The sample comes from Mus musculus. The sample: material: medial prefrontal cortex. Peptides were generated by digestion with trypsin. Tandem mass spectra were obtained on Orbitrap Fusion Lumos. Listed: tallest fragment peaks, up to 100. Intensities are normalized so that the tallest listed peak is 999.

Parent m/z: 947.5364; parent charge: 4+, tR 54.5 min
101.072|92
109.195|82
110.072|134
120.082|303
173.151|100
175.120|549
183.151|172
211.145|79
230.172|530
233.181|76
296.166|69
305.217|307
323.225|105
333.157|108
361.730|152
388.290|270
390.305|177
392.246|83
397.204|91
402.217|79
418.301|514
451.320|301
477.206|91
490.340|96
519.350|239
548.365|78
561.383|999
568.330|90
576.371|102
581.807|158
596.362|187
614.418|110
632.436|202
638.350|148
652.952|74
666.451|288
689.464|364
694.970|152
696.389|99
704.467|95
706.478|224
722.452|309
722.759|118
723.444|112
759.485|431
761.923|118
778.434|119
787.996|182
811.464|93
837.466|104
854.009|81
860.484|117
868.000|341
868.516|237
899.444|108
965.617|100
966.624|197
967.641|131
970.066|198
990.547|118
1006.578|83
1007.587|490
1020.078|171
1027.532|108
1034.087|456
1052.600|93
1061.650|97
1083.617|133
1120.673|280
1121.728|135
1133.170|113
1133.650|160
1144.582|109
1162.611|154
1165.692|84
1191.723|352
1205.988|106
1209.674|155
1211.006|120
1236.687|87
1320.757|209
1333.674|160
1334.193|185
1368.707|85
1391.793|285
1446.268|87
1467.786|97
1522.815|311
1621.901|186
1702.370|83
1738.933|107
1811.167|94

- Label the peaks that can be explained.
  561.383 b5^2, 175.120 y1, 418.301 b1, 1007.587 y6, 1034.087 b14^2, 759.485 b9^2, 689.464 b4, 1191.723 y8, 868.000 b11^2, 1522.815 y11, 722.452 y3, 305.217 cleaved tag, 120.082 Imm-F, 666.451 b7^2, 1391.793 y10, 1120.673 y7, 519.350 b2, 1320.757 y9, 632.436 b3, 970.066 b13^2, 596.362 y8^2, 1621.901 y12, 787.996 b10^2, 390.305 a1, 183.151 internal-PL-CO, 1333.674 y22^2, 361.730 y3^2, 694.970 b8^2, 1083.617 b15^2, 761.923 y11^2, 990.547 y6-NH3, 1133.170 b16^2, 614.418 b3-H2O, 333.157 internal-FGQ, 837.466 y4, 696.389 y10^2, 704.467 internal-TLGK(tmtpro), 811.464 y12^2, 101.072 Imm-Q, 211.145 internal-PL

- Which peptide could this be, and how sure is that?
  (tmtpro)-LTLGK(tmtpro)PLGEGC(cam)FGQVVMAEAIGIDK(tmtpro)DR (very strong)